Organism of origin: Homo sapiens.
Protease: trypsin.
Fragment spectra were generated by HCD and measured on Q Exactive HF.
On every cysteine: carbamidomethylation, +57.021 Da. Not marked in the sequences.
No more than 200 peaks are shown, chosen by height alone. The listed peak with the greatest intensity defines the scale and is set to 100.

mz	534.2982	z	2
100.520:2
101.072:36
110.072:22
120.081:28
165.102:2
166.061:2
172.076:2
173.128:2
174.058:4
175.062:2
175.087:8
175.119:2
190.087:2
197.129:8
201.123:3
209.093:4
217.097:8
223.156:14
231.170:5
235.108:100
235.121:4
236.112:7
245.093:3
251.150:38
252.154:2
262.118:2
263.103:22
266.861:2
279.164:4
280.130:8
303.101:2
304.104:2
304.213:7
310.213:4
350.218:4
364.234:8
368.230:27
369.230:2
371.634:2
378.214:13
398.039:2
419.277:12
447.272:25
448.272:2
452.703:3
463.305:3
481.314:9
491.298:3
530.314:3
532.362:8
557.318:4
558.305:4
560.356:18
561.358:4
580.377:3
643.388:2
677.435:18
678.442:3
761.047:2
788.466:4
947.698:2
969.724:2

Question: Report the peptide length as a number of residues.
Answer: The peptide has 9 residues.

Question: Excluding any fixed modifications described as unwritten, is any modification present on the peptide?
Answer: None to report.

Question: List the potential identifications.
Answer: DFQPVLHLV
How sure: 0.99

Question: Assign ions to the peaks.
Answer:
immonium Q 101.072
immonium H 110.072
immonium F 120.081
int PV 197.129
int LH-CO 223.156
y2 231.170
a2 235.108
a2 13C 236.112
b2-H2O 245.093
int LH 251.150
int LH 13C 252.154
b2 263.103
int PVL 310.213
y3-H2O 350.218
int LHL 364.234
y3 368.230
y3 13C 369.230
int PVLH 447.272
int PVLH 13C 448.272
y4-H2O 463.305
y4 481.314
int PVLHL 560.356
int PVLHL 13C 561.358
y5 580.377
y6 677.435
y6 13C 678.442
y7-NH3 788.466

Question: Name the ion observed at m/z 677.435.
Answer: Peak m/z 677.435 -> y6: the last 6 residues (PVLHLV), charge 1+.

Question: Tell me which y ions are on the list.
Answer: y2, y3, y4, y5 and y6.

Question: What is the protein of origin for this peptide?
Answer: Collagen alpha-1(XVIII) chain (COL18A1, P39060), residues 1576 to 1584.